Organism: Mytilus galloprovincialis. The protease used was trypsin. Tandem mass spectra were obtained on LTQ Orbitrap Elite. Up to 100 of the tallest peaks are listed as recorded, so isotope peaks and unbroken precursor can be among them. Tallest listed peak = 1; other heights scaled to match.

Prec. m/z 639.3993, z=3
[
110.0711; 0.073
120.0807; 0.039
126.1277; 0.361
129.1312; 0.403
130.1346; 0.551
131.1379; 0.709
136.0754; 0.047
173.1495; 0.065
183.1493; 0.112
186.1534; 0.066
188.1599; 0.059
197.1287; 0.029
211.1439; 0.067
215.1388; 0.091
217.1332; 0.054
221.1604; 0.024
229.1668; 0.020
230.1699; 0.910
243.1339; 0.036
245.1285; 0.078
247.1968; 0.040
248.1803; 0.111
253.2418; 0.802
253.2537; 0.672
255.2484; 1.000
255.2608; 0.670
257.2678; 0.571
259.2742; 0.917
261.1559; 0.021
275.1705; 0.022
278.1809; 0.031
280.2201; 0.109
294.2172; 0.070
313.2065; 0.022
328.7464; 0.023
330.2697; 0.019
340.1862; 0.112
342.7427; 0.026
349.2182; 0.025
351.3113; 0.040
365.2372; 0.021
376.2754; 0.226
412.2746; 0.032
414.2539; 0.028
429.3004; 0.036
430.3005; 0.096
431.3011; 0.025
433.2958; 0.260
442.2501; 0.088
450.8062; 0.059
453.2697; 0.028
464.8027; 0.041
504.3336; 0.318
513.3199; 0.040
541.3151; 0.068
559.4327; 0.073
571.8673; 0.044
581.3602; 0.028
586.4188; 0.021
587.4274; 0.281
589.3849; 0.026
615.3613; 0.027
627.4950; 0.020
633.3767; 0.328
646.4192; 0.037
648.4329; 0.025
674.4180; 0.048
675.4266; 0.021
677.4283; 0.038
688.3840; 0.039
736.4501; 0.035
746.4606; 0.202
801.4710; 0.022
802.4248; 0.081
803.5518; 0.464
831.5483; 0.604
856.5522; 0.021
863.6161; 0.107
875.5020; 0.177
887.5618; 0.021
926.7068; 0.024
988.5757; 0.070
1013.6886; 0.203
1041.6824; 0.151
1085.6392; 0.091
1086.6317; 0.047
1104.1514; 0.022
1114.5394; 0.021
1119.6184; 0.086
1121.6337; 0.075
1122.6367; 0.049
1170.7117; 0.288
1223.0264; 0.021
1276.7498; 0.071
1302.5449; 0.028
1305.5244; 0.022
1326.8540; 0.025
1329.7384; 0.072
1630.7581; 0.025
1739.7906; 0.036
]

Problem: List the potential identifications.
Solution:
1. [TMT6plex]-K[TMT6plex]PFPIELEAGK[TMT6plex] [high, 99%]

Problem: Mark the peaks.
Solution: 120.0807 immonium F; 126.1277 tag reporter; 129.1312 tag reporter; 130.1346 tag reporter; 131.1379 tag reporter; 230.1699 whole tag; 294.2172 b1^2; 340.1862 PIE internal; 342.7427 b2^2; 376.2754 y1; 433.2958 y2; 453.2697 PIEL internal; 464.8027 b4^2; 504.3336 y3; 559.4327 a1; 587.4274 b1; 615.3613 y4-H2O; 633.3767 y4; 746.4606 y5; 803.5518 a3; 831.5483 b3; 875.5020 y6; 1013.6886 a5; 1041.6824 b5; 1085.6392 y8

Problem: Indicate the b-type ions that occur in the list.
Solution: b1, b2, b3, b4 and b5.

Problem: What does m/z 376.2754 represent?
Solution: m/z 376.2754 is labelled y1, which refers to the last residue (K), charge 1+.

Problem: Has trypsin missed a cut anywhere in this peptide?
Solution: No missed cleavages.